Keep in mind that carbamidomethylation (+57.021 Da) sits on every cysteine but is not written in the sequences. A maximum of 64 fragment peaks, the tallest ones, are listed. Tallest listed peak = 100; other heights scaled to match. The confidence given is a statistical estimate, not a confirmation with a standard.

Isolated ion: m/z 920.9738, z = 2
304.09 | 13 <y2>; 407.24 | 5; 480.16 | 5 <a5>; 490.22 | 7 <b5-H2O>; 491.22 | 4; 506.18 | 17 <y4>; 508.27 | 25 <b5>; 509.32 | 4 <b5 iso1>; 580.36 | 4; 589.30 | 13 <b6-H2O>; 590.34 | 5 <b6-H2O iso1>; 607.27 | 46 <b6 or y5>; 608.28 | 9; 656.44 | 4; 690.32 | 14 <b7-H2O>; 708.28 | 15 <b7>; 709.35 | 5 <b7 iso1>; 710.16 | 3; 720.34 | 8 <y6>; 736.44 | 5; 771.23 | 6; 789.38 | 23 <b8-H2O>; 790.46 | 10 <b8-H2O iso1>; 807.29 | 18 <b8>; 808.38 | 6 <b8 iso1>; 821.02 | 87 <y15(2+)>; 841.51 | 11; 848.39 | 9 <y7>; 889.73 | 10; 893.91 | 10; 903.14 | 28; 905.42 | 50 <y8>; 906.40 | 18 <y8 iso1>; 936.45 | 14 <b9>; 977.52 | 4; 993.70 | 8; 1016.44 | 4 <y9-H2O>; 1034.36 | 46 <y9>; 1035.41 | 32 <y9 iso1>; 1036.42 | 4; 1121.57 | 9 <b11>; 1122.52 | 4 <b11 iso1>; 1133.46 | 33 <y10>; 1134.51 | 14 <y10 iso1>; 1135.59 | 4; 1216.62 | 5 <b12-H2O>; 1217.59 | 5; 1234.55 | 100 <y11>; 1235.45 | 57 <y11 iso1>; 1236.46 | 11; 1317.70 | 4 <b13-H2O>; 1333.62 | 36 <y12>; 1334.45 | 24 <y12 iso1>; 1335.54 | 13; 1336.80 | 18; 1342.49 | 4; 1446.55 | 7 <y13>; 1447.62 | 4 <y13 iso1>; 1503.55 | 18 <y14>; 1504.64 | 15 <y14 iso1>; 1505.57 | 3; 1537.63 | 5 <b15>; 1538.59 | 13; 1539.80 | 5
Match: VTHGLVTVEGQLTSDER [0.99]
Modified residues: none
Elemental formula: C77H129N23O29
Error: +0.2 ppm
Matched intensity: 81%
Bonds covered: 12 of 16
Protein: Centriolar coiled-coil protein of 110 kDa (CCP110, O43303)
Protein's organism: Homo sapiens

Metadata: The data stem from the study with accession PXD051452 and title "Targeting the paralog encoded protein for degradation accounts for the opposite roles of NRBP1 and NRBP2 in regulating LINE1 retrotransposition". Species: Homo sapiens. Sample details: strain: MCF-7; material: cells; extract: immunoprecipitate, in-gel trypsin digest. The protease used was trypsin. Expect fragment mass errors of up to 0.5 m/z.